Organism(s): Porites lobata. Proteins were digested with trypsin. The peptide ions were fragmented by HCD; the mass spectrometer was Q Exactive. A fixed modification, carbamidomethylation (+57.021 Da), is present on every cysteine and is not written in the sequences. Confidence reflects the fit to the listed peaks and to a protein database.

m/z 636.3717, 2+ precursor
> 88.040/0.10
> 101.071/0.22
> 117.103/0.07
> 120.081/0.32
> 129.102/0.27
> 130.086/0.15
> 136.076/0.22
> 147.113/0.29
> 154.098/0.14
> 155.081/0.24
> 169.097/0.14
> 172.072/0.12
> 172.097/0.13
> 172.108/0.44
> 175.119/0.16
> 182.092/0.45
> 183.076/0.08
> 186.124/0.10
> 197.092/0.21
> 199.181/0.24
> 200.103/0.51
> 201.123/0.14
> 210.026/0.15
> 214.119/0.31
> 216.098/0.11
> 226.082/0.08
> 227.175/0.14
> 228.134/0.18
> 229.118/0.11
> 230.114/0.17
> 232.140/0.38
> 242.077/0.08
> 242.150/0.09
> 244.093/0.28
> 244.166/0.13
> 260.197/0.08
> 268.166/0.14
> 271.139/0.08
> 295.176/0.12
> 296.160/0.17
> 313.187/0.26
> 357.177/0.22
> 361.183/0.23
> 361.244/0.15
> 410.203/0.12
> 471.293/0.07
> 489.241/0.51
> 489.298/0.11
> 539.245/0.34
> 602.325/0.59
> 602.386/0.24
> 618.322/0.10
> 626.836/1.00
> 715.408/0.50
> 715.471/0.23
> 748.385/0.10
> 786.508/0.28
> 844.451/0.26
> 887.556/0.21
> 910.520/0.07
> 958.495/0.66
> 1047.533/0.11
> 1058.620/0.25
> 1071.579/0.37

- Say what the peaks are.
    147.113 y1
  260.197 y2
  361.244 y3
  489.298 y4
  602.386 y5
  715.471 y6
  786.508 y7
  887.556 y8
  1058.620 y10
  214.119 b2
  271.139 b3
  129.102 y1-H2O
  130.086 y1-NH3
  471.293 y4-H2O
  197.092 b2-NH3
  186.124 a2
  101.071 imm(Q)

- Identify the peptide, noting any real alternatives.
  VNGNTALLQTLK
Assignment confidence: 0.99

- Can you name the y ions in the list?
  y1, y2, y3, y4, y5, y6, y7, y8 and y10.